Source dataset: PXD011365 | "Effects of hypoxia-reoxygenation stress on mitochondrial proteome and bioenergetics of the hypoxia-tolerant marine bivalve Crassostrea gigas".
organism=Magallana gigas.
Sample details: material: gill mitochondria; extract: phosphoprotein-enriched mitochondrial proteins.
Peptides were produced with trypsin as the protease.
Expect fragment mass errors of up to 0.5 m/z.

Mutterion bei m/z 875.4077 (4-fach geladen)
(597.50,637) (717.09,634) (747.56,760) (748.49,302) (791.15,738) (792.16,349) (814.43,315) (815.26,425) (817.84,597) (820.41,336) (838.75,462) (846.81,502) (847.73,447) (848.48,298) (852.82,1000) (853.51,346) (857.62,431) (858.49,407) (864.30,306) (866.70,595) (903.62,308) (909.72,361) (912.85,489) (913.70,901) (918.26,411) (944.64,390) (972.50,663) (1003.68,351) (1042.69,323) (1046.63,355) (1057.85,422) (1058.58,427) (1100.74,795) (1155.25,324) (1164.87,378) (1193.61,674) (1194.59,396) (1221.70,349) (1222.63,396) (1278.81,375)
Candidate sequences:
1) AESSDVANAVLDGADC[Carbamidomethyl]VMLSGETAKGDYPLESVK 60%
Ion assignments:
y17²⁺: 912.85
b20²⁺: 1003.68
y23²⁺: 1221.70
y19²⁺: 1042.69
b18²⁺: 903.62